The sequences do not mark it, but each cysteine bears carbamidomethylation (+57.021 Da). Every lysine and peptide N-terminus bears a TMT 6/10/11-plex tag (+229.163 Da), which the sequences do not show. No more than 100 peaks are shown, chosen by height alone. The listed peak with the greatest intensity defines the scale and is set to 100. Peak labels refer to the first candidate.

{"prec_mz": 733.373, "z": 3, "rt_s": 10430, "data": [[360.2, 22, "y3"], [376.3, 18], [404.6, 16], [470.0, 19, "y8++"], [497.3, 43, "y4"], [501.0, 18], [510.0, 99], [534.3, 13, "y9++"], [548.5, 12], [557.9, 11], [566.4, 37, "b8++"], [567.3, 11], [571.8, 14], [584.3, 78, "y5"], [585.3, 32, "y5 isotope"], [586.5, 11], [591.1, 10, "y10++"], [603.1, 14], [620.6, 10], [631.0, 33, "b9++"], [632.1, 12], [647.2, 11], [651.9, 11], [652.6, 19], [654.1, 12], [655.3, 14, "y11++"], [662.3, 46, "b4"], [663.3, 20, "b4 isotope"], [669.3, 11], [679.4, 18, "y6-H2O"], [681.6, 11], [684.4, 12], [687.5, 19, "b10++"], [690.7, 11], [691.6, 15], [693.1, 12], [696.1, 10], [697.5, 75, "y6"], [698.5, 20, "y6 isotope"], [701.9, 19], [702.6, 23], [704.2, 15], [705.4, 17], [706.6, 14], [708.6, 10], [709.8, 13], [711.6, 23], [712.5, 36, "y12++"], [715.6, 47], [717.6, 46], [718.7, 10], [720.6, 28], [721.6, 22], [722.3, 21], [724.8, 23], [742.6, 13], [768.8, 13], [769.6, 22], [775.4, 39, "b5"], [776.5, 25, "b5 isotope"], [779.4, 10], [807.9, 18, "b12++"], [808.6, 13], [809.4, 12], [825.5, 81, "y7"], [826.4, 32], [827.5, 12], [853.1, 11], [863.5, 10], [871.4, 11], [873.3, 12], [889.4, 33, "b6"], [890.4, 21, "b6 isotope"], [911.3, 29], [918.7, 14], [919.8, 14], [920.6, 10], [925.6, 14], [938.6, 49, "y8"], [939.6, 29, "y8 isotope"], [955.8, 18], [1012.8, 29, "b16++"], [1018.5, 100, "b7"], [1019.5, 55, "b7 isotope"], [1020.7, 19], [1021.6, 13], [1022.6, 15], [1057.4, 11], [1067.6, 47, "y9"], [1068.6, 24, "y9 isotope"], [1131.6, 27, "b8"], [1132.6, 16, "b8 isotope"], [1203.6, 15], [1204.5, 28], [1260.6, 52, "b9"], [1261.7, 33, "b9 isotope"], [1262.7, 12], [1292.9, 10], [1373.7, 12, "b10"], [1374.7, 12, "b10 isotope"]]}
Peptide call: MEGDLNEIEIQLSHANR
Confidence: 0.99
Mods: only the fixed ones
Theoretical neutral mass: 2197.1000 Da
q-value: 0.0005
From protein: Myosin-3 (Myh3, P13541)
Species: Mus musculus
Neutral mass: 2197.097 Da
Order not fixed by the main ion series: M1-D4, A15-N16

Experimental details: This sample is of Mus musculus origin. Digested with trypsin. Instrument: Orbitrap Fusion Lumos, CID. Fragments were measured at unit resolution, so match them within 0.5 m/z.